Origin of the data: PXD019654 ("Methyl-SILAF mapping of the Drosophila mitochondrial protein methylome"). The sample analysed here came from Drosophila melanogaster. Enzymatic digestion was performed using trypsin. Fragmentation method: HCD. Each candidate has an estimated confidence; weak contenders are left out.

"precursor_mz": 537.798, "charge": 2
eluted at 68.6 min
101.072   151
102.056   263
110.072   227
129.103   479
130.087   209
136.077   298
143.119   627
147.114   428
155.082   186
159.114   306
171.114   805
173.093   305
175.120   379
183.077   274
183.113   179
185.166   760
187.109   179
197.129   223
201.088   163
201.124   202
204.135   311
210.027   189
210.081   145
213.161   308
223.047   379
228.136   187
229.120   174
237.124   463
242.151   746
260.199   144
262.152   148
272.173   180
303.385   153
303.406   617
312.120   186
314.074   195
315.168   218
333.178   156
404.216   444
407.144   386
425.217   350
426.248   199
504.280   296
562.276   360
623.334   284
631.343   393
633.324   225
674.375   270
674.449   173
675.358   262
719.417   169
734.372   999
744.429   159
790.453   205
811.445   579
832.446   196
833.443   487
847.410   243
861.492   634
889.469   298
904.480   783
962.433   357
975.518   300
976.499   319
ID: VAAVTESLER
Posterior probability: 0.99
Mods: none | Calculated monoisotopic mass: 1073.5717 Da | Explained intensity: 28% | Bond coverage: 7 of 9 | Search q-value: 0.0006 | Order taken from the database: S7-E9
Labelled peaks:
102.056  immonium E
143.119  a2
171.114  b2
175.120  y1
242.151  b3
504.280  y4
633.324  y5
734.372  y6
833.443  y7
904.480  y8
975.518  y9
Another precursor seems to contribute: EAEINIAEGK [z=2] - y1 147.114, b2 201.088, y2 204.135, y3 333.178, y4 404.216, y6 631.343, y7 744.429